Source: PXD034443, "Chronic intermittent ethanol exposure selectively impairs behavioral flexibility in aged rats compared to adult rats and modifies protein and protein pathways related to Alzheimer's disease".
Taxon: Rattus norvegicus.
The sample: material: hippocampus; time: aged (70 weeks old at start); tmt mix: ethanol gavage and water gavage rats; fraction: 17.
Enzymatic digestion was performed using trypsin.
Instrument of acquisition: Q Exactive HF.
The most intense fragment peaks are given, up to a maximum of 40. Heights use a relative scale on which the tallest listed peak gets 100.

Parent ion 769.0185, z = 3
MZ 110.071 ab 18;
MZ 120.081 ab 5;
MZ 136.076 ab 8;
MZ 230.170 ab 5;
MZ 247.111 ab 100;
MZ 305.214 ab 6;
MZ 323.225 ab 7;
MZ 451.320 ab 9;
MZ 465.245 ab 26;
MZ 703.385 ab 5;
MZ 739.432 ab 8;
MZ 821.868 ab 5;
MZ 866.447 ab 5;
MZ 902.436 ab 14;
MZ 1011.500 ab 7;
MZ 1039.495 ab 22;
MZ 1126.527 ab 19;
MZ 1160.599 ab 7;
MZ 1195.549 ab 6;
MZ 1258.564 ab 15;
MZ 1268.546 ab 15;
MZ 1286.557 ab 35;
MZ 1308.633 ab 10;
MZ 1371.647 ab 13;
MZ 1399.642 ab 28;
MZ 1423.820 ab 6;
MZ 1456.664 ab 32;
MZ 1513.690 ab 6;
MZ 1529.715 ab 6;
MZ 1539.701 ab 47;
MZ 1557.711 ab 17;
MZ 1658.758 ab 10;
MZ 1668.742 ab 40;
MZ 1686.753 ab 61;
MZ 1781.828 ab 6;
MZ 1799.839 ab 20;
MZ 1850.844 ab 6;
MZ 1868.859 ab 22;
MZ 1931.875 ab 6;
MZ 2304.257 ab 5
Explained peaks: 247.11: y2, 1686.75: b12, 1539.70: b11-H2O, 1668.74: b12-H2O, 1286.56: b8, 1456.66: b10, 1399.64: b9, 465.25: b1, 1039.50: b6, 1799.84: b13, 1126.53: b7, 110.07: imm(H), 1557.71: b11, 1268.55: b8-H2O, 1258.56: a8, 902.44: b5, 1371.65: a9, 1658.76: a12, 1011.50: a6, 305.21: tag ion, 1529.72: a11, 1781.83: b13-H2O
Call: [TMTpro]-C[Carbamidomethyl]PPNEHSC[Carbamidomethyl]LGTELC[Carbamidomethyl]VPM - 99%
Calculated mass: 2304.0332 Da
Explained intensity: 81%
Protein: Prolow-density lipoprotein receptor-related protein 1 (Lrp1, G3V928)
Protein positions: 73-89
Taxon: Rattus norvegicus
Neutral mass: 2304.034 Da
Residues whose order the peaks leave open: P2-E5, C14-V15, P16-M17